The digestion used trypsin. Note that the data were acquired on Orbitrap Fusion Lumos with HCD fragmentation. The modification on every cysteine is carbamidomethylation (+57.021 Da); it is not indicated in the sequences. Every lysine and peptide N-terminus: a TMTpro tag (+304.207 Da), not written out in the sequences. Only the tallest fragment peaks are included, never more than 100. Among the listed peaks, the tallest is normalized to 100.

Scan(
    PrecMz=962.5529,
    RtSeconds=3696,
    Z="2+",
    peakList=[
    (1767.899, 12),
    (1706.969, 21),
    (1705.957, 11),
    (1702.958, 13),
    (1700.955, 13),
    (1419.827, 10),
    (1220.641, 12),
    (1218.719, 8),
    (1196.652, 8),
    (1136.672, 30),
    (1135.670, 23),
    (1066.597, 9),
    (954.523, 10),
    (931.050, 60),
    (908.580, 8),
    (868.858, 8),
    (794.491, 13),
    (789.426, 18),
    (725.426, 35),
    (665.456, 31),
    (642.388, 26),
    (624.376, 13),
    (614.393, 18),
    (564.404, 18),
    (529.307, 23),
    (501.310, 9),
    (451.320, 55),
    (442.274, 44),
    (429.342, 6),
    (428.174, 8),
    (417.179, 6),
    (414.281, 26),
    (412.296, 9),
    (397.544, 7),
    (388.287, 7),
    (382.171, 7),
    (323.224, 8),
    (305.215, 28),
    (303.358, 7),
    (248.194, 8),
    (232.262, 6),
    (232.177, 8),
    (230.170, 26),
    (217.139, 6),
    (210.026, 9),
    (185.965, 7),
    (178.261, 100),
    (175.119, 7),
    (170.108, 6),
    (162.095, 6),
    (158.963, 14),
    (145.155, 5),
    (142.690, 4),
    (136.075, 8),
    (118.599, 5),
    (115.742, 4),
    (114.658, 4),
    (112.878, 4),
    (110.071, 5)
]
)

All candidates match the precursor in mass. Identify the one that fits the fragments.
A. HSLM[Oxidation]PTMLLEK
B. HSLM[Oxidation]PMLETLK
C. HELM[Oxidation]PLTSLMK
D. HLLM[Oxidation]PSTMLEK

B, i.e. HSLM[Oxidation]PMLETLK. Count the b and y ions that match: 6 for A, 9 for B, 2 for C and 2 for D.

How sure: high
Ion assignments:
451.32 y(1)
564.40 y(2)
665.46 y(3)
794.49 y(4)
1135.67 y(7)
442.27 b(1)
529.31 b(2)
642.39 b(3)
789.43 b(4)
624.38 b(3)-H2O
725.43 b(4)-CH4SO
414.28 a(1)
501.31 a(2)
614.39 a(3)
110.07 immonium H
305.22 cleaved tag
1136.67 y(7) isotope